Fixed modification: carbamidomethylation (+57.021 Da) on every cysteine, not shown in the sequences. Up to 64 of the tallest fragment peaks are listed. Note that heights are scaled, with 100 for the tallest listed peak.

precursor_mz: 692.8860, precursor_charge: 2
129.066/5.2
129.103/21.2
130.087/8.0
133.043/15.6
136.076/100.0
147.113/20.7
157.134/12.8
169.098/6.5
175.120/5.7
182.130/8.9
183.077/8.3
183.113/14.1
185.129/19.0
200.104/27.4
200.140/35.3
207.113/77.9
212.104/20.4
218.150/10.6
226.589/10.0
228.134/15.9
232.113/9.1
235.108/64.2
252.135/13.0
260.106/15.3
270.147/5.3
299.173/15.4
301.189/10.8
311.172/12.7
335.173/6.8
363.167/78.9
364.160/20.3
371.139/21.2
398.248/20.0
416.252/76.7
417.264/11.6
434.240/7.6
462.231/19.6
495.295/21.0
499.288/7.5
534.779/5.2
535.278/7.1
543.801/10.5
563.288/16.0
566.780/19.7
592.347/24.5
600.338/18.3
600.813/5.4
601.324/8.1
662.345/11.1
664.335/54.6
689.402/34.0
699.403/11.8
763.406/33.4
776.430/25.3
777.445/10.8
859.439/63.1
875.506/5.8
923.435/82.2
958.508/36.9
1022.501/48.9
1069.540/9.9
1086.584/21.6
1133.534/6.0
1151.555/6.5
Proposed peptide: LANPNVSPPPPPGK (secure, 99%)
Chemical formula: C63H101N17O18
Precursor error: +4.6 ppm
Matched intensity: 19%
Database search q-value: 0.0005
Neutral mass: 1383.757 Da
Peptide ends: one end was not made by the enzyme
Residues whose order the peaks leave open: L1-A2, P4-N5, P12-G13
Peak assignments:
mz,ion
147.113,y(1)
301.189,y(3)
398.248,y(4)
495.295,y(5)
592.347,y(6)
689.402,y(7)
776.430,y(8)
875.506,y(9)
1086.584,y(11)
543.801,y(11)^2+
600.813,y(12)^2+
185.129,b(2)
299.173,b(3)
129.103,y(1)-18
130.087,y(1)-17
157.134,a(2)

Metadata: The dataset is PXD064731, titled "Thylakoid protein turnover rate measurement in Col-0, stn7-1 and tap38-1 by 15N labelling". The biological source of the sample is Arabidopsis thaliana. The study asks how state transitions affect thylakoid protein turnover in Arabidopsis. In vivo 15N labelling was used to measure turnover rates in wild type Col-0 and in stn7-1 and tap38-1 knockout mutants, which are locked in State I and State II respectively. Only two wild-type runs, at labelling time points T0 and T1, are present here. Conditions of this sample: strain: Col-0; genotype: wild type; treatment: 15N metabolic labelling. Proteins were subjected to digestion with trypsin. Acquisition details: instrument Orbitrap Exploris 240, fragmentation HCD.